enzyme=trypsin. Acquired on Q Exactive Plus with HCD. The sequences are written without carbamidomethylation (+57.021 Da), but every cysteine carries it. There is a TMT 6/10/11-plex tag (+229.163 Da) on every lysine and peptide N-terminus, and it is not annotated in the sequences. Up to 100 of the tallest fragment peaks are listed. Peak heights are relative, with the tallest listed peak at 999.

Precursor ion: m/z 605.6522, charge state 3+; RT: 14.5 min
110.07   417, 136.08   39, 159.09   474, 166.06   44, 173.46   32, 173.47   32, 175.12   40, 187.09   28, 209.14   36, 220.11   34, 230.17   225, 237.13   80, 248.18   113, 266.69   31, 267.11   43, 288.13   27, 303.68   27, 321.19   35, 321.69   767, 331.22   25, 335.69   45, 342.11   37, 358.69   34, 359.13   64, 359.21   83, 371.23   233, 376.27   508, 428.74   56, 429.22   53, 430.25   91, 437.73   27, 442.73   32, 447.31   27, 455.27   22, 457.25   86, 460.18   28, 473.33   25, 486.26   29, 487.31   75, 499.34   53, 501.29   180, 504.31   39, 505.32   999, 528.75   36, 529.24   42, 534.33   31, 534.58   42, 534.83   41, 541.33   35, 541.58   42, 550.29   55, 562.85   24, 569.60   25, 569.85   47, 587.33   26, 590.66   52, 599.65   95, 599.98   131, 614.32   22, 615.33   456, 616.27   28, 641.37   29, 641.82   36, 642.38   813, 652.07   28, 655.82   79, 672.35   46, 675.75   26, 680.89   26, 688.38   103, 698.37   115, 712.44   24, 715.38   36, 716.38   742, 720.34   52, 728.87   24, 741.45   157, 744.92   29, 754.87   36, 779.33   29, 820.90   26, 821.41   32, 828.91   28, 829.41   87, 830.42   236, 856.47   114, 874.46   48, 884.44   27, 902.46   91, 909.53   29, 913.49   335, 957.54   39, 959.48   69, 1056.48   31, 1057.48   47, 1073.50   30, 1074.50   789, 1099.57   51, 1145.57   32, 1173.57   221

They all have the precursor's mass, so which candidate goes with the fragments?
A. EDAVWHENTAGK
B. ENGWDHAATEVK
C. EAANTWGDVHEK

EAANTWGDVHEK, choice C. Looking at matched b and y ions, we get 5 for A, 4 for B and 24 for C.

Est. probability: 0.99
Peak assignments: y2 (505.32) | y3 (642.38) | b8 (1074.50) | y3++ (321.69) | b5 (716.38) | y1 (376.27) | W immonium (159.09) | b4 (615.33) | H immonium (110.07) | y6 (913.49) | y4++ (371.23) | intact tag (230.17) | b9 (1173.57) | b3 (501.29) | y4 (741.45) | precursor-NH3+++ (599.98) | b5-H2O (698.37) | y5 (856.47) | a5 (688.38) | precursor-H2O+++ (599.65) | b2 (430.25) | b6 (902.46) | y6++ (457.25) | b1 (359.21) | VH internal (237.13) | b10++ (655.82) | y2-H2O (487.31) | b7 (959.48) | WGD internal (359.13) | y5++ (428.74) | y7++ (550.29) | b11++ (720.34) | y7 (1099.57) | a6 (874.46) | b8-NH3 (1057.48) | HE internal (267.11) | VH-CO internal (209.14) | a9 (1145.57) | b8-H2O (1056.48) | TWGD internal (460.18) | b6-H2O (884.44) | TW internal (288.13) | a4 (587.33) | a1 (331.22) | y11++ (728.87)